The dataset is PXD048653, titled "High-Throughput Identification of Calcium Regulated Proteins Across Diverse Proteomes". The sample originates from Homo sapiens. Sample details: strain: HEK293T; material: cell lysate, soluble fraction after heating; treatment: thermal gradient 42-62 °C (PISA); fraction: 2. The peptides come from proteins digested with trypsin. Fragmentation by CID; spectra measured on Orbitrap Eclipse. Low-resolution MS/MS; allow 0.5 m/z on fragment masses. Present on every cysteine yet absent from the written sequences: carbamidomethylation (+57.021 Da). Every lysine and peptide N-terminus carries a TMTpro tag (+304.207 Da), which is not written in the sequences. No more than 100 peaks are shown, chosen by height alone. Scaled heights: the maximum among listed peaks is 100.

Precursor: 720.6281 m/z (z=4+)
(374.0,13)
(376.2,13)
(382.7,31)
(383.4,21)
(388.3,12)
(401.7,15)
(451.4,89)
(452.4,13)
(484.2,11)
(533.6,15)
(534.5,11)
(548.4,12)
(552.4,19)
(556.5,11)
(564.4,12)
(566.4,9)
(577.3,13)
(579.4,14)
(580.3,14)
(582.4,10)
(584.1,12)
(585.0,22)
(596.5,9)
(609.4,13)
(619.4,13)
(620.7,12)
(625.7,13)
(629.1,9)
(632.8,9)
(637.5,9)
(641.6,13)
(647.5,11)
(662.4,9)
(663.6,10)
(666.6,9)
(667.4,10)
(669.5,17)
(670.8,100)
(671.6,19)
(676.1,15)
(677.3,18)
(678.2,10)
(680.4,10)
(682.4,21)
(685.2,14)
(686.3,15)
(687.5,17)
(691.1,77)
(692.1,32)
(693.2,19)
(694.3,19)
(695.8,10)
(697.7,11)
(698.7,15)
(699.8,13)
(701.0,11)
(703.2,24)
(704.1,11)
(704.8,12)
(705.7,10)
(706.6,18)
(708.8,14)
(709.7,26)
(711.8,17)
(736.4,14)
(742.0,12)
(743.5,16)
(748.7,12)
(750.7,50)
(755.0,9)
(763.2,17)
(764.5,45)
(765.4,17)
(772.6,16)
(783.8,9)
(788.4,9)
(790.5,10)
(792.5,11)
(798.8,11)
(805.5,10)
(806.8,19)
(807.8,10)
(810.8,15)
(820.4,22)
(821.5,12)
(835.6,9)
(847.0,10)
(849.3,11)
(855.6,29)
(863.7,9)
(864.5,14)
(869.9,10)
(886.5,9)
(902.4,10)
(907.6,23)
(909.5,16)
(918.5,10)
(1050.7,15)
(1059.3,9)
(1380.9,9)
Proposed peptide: DSITVFVSNLPYSMQEPDTK
Posterior probability: 0.99
Calculated monoisotopic mass: 2878.4920 Da | Share of listed intensity explained: 25% | Protein match: Spliceosome associated factor 3, U4/U6 recycling protein (SART3, Q15020) | Location: 702-721 | Organism: Homo sapiens | Measured neutral mass: 2878.483 Da
Identified fragments:
451.4 y1
552.4 y2
667.4 y3
764.5 y4
382.7 y4²⁺
750.7 y10²⁺
907.6 y13²⁺
820.4 b5
1380.9 b10
691.1 b10²⁺
452.4 y1+i
765.4 y4+i
821.5 b5+i